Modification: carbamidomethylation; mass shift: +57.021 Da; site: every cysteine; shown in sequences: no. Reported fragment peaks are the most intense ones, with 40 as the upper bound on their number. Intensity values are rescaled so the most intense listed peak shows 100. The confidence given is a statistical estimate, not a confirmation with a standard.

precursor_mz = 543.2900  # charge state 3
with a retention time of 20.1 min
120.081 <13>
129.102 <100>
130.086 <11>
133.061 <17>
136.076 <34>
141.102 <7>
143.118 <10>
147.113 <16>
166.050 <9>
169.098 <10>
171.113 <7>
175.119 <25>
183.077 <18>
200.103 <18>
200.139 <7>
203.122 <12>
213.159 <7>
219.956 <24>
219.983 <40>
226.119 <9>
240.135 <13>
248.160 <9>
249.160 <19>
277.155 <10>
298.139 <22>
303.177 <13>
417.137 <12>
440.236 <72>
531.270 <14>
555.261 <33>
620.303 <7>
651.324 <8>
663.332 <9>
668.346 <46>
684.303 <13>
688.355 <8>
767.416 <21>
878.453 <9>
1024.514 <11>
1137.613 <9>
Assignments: 175.119 y1 +R, 303.177 y2 +Q, 440.236 y3 +H, 555.261 y4 +D, 668.346 y5 +L, 767.416 y6 +V, 1024.514 y8 +EQ, 200.103 b2 +AQ, 651.324 y5-NH3, 878.453 y7-NH3, 183.077 b2-NH3, 213.159 int VL, 249.160 int YL-CO, 277.155 int YL, 136.076 imm Y
Candidate: AQKYLEQVLDHQR (very strong)
Modifications: none; Calculated monoisotopic mass: 1626.8478 Da; Precursor error: +0.2 ppm; Explained intensity: 46%; Cleavages seen: 8 of 12; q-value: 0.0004; Protein's organism: Saccharomyces cerevisiae; Residues the ladder does not order: A1-Q2, K3-L5, E6-Q7

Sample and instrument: The sample comes from Saccharomyces cerevisiae. Sample details: strain: BY4741; material: anti-HA immunoprecipitate of cell lysate; genotype: rub1 deletion expressing HA-tagged yeast Rub1; treatment: anti-HA immunoprecipitation; medium: YPD; extract: in-gel tryptic digest. Peptides were generated by digestion with trypsin. Spectra were recorded on Q Exactive HF using HCD fragmentation.